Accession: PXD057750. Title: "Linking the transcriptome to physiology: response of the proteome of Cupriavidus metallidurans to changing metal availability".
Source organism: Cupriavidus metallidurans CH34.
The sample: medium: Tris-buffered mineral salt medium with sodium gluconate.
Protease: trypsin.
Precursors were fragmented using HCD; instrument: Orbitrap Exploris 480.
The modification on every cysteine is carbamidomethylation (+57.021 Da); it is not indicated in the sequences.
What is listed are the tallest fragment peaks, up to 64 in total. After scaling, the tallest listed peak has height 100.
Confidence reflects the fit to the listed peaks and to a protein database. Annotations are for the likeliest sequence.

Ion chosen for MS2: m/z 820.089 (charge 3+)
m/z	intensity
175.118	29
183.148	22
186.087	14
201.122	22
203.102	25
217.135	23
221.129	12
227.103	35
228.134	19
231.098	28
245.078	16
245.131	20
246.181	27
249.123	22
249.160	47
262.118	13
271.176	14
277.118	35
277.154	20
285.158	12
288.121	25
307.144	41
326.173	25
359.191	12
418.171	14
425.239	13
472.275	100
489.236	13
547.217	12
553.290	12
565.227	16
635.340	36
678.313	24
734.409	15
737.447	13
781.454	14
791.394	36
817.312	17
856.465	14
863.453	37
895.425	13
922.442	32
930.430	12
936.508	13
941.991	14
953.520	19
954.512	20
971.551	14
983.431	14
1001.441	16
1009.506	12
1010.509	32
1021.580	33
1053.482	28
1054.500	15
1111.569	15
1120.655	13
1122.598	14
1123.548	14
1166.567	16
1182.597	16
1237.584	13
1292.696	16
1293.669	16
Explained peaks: y2 +CK = 307.14, y4 +EE = 565.23, y5 +L = 678.31, y6 +L = 791.39, y7 +M = 922.44, y8 +M = 1053.48, y9 +I = 1166.57, y10 +A = 1237.58, b2 +IY = 277.15, b10 = 1122.60, b12 +VA = 1292.70, y3-H2O = 418.17, y4-H2O = 547.22, b10-NH3(2+) = 553.29, a2 = 249.16, int(TSVA) = 359.19
Best hit: IYSMTKPITSVAIMMLLEECK
Conf.: 99%
Other contenders: n/a
PTMs: only the fixed ones; Theoretical neutral mass: 2457.2391 Da; Bond coverage: 10 of 20; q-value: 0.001; Taxon: Cupriavidus metallidurans; Neutral mass: 2457.245 Da
Likely co-fragmented peptide: TEGVADDELAFEATFEVYPEVK (3+, m/z 820.39): b2 = 231.10, y2 = 246.18, b3 = 288.12, y4 = 472.28, y5 = 635.34, y6 = 734.41, y7 = 863.45, b10 = 1001.44, y9 = 1111.57